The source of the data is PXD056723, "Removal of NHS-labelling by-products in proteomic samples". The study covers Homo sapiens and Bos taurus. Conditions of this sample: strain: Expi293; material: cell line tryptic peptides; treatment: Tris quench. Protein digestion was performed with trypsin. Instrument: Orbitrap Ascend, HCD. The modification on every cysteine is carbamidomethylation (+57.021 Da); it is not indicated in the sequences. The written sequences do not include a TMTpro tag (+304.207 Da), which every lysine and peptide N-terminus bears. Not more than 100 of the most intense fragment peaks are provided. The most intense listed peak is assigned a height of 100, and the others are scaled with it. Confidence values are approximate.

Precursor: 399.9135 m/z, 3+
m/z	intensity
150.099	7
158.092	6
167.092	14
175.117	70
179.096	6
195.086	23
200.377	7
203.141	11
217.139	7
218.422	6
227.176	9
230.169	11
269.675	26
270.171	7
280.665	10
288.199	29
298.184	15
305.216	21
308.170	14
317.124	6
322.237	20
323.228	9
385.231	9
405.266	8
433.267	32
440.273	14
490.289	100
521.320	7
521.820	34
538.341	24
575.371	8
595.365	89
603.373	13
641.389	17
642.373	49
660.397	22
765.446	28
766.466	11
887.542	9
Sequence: QGIGHLLR - 0.99
Intensity explained: 68%
Cleavages seen: 6 of 7
Observed mass: 1196.719 Da
Order not shown by the fragments: H5-L6
Assigned peaks:
175.117,y1
288.199,y2
538.341,y4
269.675,y4^2+
595.365,y5
298.184,y5^2+
433.267,b1
490.289,b2
603.373,b3
660.397,b4
158.092,y1-NH3
521.320,y4-NH3
642.373,b4-H2O
405.266,a1
575.371,a3
167.092,internal GH-CO
195.086,internal GH
308.170,internal IGH